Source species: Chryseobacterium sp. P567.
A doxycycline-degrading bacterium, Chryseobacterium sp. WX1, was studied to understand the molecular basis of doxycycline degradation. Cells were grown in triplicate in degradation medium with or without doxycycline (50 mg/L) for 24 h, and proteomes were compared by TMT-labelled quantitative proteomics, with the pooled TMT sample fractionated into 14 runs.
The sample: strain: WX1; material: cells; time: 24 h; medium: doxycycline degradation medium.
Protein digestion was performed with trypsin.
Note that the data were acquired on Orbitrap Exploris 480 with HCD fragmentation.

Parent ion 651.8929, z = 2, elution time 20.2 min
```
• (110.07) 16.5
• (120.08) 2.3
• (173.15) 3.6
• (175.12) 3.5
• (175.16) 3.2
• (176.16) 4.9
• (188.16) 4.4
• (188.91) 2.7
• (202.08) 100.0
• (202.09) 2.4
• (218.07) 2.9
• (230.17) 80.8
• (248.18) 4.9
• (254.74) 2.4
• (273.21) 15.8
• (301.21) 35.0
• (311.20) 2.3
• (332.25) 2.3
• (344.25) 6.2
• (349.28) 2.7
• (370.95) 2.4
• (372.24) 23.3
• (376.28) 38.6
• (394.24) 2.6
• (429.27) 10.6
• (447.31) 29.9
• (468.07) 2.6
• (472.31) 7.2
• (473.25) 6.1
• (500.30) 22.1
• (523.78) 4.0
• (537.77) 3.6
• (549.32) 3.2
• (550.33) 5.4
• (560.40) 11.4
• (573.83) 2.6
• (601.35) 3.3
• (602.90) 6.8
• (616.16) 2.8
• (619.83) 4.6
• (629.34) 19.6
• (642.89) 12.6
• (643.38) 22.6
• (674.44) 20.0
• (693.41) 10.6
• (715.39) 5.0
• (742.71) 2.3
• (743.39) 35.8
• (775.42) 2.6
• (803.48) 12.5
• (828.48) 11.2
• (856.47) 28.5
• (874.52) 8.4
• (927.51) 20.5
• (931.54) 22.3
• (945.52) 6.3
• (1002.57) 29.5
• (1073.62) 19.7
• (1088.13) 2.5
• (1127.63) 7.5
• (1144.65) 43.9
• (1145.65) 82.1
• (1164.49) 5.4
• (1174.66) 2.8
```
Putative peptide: (+229.16)-AAGAENIAK(+229.16) (0.99)
Modifications: a TMT 6/10/11-plex tag on the N-terminus and a TMT 6/10/11-plex tag on K9; Precursor error: +0.3 ppm; Intensity explained: 58%; Backbone bonds with an ion: 8 of 8; Precursor neutral mass: 1301.771 Da
Explained peaks:
```
• (110.07) 16.5 = n/a
• (120.08) 2.3 = n/a
• (173.15) 3.6 = n/a
• (175.12) 3.5 = n/a
• (175.16) 3.2 = n/a
• (176.16) 4.9 = n/a
• (188.16) 4.4 = n/a
• (188.91) 2.7 = n/a
• (202.08) 100.0 = n/a
• (202.09) 2.4 = n/a
• (218.07) 2.9 = n/a
• (230.17) 80.8 = tag ion
• (248.18) 4.9 = n/a
• (254.74) 2.4 = n/a
• (273.21) 15.8 = a(1)
• (301.21) 35.0 = b(1)
• (311.20) 2.3 = n/a
• (332.25) 2.3 = n/a
• (344.25) 6.2 = a(2)
• (349.28) 2.7 = n/a
• (370.95) 2.4 = n/a
• (372.24) 23.3 = b(2)
• (376.28) 38.6 = y(1)
• (394.24) 2.6 = n/a
• (429.27) 10.6 = b(3)
• (447.31) 29.9 = y(2)
• (468.07) 2.6 = n/a
• (472.31) 7.2 = a(4)
• (473.25) 6.1 = n/a
• (500.30) 22.1 = b(4)
• (523.78) 4.0 = n/a
• (537.77) 3.6 = n/a
• (549.32) 3.2 = n/a
• (550.33) 5.4 = n/a
• (560.40) 11.4 = y(3)
• (573.83) 2.6 = n/a
• (601.35) 3.3 = a(5)
• (602.90) 6.8 = n/a
• (616.16) 2.8 = n/a
• (619.83) 4.6 = n/a
• (629.34) 19.6 = b(5)
• (642.89) 12.6 = precursor-H2O++
• (643.38) 22.6 = precursor-NH3++
• (674.44) 20.0 = y(4)
• (693.41) 10.6 = n/a
• (715.39) 5.0 = a(6)
• (742.71) 2.3 = n/a
• (743.39) 35.8 = b(6)
• (775.42) 2.6 = n/a
• (803.48) 12.5 = y(5)
• (828.48) 11.2 = a(7)
• (856.47) 28.5 = b(7)
• (874.52) 8.4 = y(6)
• (927.51) 20.5 = b(8)
• (931.54) 22.3 = y(7)
• (945.52) 6.3 = n/a
• (1002.57) 29.5 = y(8)
• (1073.62) 19.7 = n/a
• (1088.13) 2.5 = n/a
• (1127.63) 7.5 = n/a
• (1144.65) 43.9 = n/a
• (1145.65) 82.1 = n/a
• (1164.49) 5.4 = n/a
• (1174.66) 2.8 = n/a
```